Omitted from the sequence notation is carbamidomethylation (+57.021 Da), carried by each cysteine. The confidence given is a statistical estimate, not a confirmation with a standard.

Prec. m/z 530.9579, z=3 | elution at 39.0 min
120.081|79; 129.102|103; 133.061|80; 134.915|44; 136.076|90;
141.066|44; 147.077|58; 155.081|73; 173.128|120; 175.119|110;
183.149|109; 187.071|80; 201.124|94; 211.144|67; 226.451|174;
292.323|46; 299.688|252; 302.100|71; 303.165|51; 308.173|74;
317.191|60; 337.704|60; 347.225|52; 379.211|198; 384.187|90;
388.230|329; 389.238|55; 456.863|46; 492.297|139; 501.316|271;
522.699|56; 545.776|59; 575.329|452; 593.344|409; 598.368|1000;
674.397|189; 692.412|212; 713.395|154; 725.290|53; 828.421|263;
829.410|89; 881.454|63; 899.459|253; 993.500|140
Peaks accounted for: 173.128 [internal TV-CO], 175.119 [y1], 183.149 [internal PL-CO], 187.071 [internal AD], 201.124 [internal TV], 211.144 [internal PL], 299.688 [y6^2+], 302.100 [internal ADD], 308.173 [b3], 317.191 [y3], 337.704 [b7-H2O^2+], 379.211 [b4], 388.230 [y4], 492.297 [b5], 501.316 [y5], 545.776 [b11^2+], 575.329 [b6-H2O], 593.344 [b6], 598.368 [y6], 674.397 [b7-H2O], 692.412 [b7], 713.395 [y7], 828.421 [y8], 881.454 [y9-H2O], 899.459 [y9], 993.500 [b10]
ID: HGLALTVADDPLAAAR (prob. 0.99)
Molecular formula: C69H115N21O22
Calculated monoisotopic mass: 1589.8526 Da
Precursor error: -0.4 ppm
Share of listed intensity explained: 80%
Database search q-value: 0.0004
Measured neutral mass: 1589.852 Da

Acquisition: The sample: organism: Mycobacterium smegmatis; material: cell lysate immunoprecipitate; treatment: anti-FLAG pull-down; time: 12 h growth. Protein cleavage by trypsin. MS2 spectra: HCD, acquired on orbitrap.